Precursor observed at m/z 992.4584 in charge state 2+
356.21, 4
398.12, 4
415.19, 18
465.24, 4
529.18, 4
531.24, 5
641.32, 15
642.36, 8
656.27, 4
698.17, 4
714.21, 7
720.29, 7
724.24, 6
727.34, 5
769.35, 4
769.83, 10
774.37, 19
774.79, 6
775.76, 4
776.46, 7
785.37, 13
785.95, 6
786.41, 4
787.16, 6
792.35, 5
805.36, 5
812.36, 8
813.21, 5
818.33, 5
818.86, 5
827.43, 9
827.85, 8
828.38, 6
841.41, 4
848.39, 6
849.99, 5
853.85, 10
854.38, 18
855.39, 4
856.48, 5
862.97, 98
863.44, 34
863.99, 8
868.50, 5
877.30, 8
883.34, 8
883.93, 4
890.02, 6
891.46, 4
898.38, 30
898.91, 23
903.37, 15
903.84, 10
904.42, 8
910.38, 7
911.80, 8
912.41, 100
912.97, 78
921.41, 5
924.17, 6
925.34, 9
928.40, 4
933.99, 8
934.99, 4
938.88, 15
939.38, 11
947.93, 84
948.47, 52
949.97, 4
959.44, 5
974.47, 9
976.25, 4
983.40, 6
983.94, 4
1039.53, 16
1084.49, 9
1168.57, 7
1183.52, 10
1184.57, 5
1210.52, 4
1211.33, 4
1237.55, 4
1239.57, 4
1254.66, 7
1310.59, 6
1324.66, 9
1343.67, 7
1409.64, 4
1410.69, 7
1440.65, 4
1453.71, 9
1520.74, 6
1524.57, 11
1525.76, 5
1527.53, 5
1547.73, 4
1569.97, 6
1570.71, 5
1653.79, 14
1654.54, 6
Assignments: y6 531.24; y13 1343.67; y15^2+ 785.37; b3 415.19; b5 641.32; b11 1324.66; b12 1453.71; b13 1524.57; b14 1653.79; b14^2+ 827.43; b15^2+ 862.97; b16^2+ 912.41; b17^2+ 947.93; b6-H2O 720.29; b7-H2O 848.39; b13 13C 1525.76
Peptide call: WVEPEPKEEEAEAEAVAA
Certainty: firm, 99%
Modified residues: none | Molecular formula: C87H130N20O33 | Error: -4.4 ppm | Intensity explained: 36% | Backbone bonds with an ion: 9 of 17 | Measured neutral mass: 1982.902 Da

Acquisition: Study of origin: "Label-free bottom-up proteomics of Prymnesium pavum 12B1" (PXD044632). Sample species: Prymnesium parvum. Experimental condition: strain: 12B1; material: lyophilized cell pellet; extract: tryptic peptides (urea/SDS lysate). Enzymatic digestion was performed using trypsin. Tandem mass spectra were obtained on Orbitrap Fusion by means of CID fragmentation. Fragment m/z values are accurate only to about 0.5.